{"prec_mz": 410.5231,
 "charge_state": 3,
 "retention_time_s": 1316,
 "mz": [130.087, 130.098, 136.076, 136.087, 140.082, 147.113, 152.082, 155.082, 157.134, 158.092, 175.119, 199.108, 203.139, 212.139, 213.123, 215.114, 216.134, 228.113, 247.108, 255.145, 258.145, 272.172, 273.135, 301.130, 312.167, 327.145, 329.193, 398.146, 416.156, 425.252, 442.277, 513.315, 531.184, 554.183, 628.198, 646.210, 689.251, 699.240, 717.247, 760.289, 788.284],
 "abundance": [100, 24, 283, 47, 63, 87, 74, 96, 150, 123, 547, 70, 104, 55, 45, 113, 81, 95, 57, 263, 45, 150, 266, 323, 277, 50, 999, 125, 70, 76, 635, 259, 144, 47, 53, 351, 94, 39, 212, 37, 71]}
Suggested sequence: HYDDDAAIGPR
Estimated confidence: moderate
Next best: n/a
Fragment annotation: y1 = 175.119, y2 = 272.172, y3 = 329.193, y4 = 442.277, y5 = 513.315, b2 = 301.130, b3 = 416.156, b4 = 531.184, b5 = 646.210, b6 = 717.247, b7 = 788.284, y1-NH3 = 158.092, y2-NH3 = 255.145, y3-NH3 = 312.167, y4-NH3 = 425.252, b3-H2O = 398.146, b5-H2O = 628.198, b6-H2O = 699.240, a2 = 273.135, a6 = 689.251, a7 = 760.289, int(GP) = 155.082, immonium Y = 136.076

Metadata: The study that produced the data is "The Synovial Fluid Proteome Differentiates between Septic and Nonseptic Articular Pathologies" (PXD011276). The sample derives from Equus caballus. Recorded for this sample: material: synovial fluid; health: osteochondrosis; extract: ProteoMiner low-abundance protein enrichment, on-bead tryptic digest. Protein digestion was performed with trypsin. Acquisition was done on Q Exactive.